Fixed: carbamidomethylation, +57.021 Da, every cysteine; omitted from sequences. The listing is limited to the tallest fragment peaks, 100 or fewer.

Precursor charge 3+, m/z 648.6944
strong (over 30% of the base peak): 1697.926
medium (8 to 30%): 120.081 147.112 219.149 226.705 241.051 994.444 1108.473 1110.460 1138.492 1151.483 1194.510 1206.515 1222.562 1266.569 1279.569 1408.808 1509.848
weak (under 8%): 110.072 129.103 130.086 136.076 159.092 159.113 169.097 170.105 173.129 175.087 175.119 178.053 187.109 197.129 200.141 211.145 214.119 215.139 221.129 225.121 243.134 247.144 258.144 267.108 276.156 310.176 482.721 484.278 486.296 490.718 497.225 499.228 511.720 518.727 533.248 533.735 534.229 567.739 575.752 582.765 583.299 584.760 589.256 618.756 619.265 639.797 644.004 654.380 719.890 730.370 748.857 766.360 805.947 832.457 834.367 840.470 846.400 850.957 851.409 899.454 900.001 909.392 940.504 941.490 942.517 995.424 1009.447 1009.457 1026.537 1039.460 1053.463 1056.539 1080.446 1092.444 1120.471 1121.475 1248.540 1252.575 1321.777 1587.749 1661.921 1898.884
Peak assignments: immonium F 120.081 | y1 175.119 | a2 219.149 | b2 247.144 | y14 2+ 805.947 | y11 1321.777 | y12 1408.808 | y13 1509.848 | y15 1697.926
Best hit: FVSTTSQNTQLVRPPIR (0.90)
Mods: none | Formula: C85H142N26O26 | Backbone bonds with an ion: 6 of 16

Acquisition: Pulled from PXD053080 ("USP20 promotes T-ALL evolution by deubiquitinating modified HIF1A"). Sample species: Homo sapiens. Sample conditions: material: cell lysate immunoprecipitate; genotype: USP20-Flag overexpression; treatment: anti-Flag (USP20-Flag) pull-down. The peptides come from proteins digested with trypsin. Spectrometer: Orbitrap Exploris 480. Note that fragments of known charge are reported as if singly charged.